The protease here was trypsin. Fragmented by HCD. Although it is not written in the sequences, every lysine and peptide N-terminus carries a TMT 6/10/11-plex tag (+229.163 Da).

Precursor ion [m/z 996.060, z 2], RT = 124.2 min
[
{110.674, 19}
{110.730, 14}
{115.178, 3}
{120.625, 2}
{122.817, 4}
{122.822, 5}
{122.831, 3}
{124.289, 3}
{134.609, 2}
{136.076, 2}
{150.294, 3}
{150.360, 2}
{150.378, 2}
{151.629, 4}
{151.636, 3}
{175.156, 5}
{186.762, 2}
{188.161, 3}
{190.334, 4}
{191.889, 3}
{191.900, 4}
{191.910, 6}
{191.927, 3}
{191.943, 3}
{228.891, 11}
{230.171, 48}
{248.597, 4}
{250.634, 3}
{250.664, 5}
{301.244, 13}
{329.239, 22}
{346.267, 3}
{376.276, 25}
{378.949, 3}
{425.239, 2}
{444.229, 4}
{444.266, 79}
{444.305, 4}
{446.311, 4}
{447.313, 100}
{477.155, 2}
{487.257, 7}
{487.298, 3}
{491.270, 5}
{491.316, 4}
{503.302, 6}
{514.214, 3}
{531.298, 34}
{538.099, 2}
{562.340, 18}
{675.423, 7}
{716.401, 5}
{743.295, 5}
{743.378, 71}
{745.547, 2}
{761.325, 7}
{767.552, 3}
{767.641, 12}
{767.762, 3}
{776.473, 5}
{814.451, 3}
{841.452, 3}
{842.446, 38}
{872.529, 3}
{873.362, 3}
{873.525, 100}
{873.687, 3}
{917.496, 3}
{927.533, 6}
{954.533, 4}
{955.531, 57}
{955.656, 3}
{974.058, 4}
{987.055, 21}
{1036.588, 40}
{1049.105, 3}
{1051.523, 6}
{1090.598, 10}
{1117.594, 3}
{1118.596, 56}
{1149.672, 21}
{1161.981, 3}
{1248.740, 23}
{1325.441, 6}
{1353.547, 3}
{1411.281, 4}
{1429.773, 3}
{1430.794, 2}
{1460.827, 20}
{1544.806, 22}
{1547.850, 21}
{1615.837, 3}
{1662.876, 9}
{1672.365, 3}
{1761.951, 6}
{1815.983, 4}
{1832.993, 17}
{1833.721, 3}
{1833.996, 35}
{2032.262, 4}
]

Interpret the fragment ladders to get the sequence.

With a charge of 2+, the precursor at m/z 996.060 amounts to 1990.105 Da as a neutral molecule.

The y series is read from the C-terminus and starts from water plus a proton (19.018):
y1 376.276: +357.258 = K(+229.16)
y2 447.313: +71.037 = A
y3 562.340: +115.027 = D
y4 675.423: +113.083 = L/I
y5 776.473: +101.050 = T
y6 873.525: +97.052 = P
y7 1036.588: +163.063 = Y
y8 1149.672: +113.084 = L/I
y9 1248.740: +99.068 = V
y11 1460.827: +212.087 = maybe D + P; order not shown
y12 1547.850: +87.023 = S
y13 1662.876: +115.026 = D
Last y -> MH+ (whole peptide): 328.24 = V with the terminal +229.16

b series, read from the N-terminus, beginning at a proton (1.007):
b1 329.239: +328.232 = V with the terminal +229.16
b2 444.266: +115.027 = D
b3 531.298: +87.032 = S
b5 743.378: +212.080 = maybe D + P; order not shown
b6 842.446: +99.068 = V
b7 955.531: +113.085 = L/I
b8 1118.596: +163.065 = Y
b 1429.773: +311.177 = a stretch that the mass alone does not identify
b 1544.806: +115.033 = D
b 1615.837: +71.031 = A
Step from the last b ion to MH+ less water: 357.27 = K(+229.16)

What the steps support is VDS[212.080 Da]VLYPTLDAK; they leave the rest open. Mass does not tell L from I, so L stands for either.

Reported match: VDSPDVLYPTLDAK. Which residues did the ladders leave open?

PD weighs 212.080, for the gap of 212.080.
Its calculated mass is 1990.103 Da, and the precursor gives 1990.105.

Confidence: 0.99
Assignments: 136.076 (Y immonium); 230.171 (cleaved tag); 301.244 (a(1)+); 329.239 (b(1)+); 376.276 (y(1)+); 425.239 (int PDVL); 444.266 (b(2)+); 447.313 (y(2)+); 503.302 (a(3)+); 531.298 (b(3)+); 562.340 (y(3)+); 675.423 (y(4)+); 743.378 (b(5)+); 776.473 (y(5)+); 814.451 (a(6)+); 842.446 (b(6)+); 873.525 (y(6)+); 927.533 (a(7)+); 955.531 (b(7)+); 987.055 (precursor-H2O++); 1036.588 (y(7)+); 1090.598 (a(8)+); 1118.596 (b(8)+); 1149.672 (y(8)+); 1248.740 (y(9)+); 1429.773 (b(11)+); 1460.827 (y(11)+); 1544.806 (b(12)+); 1547.850 (y(12)+); 1615.837 (b(13)+); 1662.876 (y(13)+)